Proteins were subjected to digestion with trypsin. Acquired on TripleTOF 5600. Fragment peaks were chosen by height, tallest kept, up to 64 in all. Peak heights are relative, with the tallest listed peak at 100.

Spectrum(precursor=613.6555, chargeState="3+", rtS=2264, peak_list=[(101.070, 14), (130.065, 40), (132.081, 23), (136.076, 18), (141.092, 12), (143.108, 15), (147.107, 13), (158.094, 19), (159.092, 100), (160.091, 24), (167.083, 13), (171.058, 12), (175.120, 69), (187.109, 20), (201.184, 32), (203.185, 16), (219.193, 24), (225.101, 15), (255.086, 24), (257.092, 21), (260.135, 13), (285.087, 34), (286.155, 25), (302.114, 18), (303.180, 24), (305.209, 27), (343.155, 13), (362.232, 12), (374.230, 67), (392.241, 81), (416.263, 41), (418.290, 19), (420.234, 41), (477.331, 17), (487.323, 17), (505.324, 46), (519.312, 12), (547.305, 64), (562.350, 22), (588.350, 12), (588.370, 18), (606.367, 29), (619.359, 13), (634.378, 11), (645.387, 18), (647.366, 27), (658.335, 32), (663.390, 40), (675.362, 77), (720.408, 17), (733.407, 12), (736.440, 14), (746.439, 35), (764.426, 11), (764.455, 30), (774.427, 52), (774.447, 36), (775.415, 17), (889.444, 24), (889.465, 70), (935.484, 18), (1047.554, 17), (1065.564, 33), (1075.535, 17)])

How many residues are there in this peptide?
Its length is 13 residues.

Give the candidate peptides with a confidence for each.
- [iTRAQ8plex]-SLTGTWDVQMLQR, 90%

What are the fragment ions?
Imm-Q 101.070
y1-NH3 158.094
Imm-W 159.092
y1 175.120
y2-NH3 286.155
internal-WD 302.114
y2 303.180
b1 392.241
y3 416.263
a2 477.331
b2-H2O 487.323
b2 505.324
y4 547.305
b3-H2O 588.370
b3 606.367
b4-H2O 645.387
y5-NH3 658.335
b4 663.390
y5 675.362
b5-H2O 746.439
b5 764.455
y6 774.427
y7 889.465
b7-H2O 1047.554
b7 1065.564
y8 1075.535

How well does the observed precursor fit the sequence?
m/z (calc) = 613.6627; error = -11.8 ppm.

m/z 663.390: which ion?
The m/z 663.390 peak is b4, meaning the first 4 residues (SLTG), charge 1+.

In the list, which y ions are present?
y1, y2, y3, y4, y5, y6, y7 and y8.